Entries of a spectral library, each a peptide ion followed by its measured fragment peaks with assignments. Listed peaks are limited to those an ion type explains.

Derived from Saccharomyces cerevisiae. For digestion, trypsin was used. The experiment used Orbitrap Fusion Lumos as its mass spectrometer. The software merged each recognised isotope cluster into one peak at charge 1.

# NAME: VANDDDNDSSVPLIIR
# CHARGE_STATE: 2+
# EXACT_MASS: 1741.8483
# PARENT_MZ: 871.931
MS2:
> 186.087 4 [int AN]
> 230.077 6 [int ND]
> 285.156 5 [b3]
> 288.203 11 [y2]
> 301.115 2 [int AND]
> 345.104 5 [int NDD]
> 400.183 5 [b4]
> 401.287 7 [y3]
> 460.132 5 [int NDDD]
> 594.400 4 [y5-NH3]
> 611.425 100 [y5]
> 630.237 3 [b6]
> 710.493 15 [y6]
> 797.525 20 [y7]
> 884.558 41 [y8]
> 981.571 3 [y9-H2O]
> 999.584 20 [y9]
> 1113.626 24 [y10]
> 1228.654 19 [y11]
> 1326.651 3 [y12-NH3]
> 1343.682 19 [y12]
> 1458.712 16 [y13]
> 1572.755 9 [y14]
How sure: 99%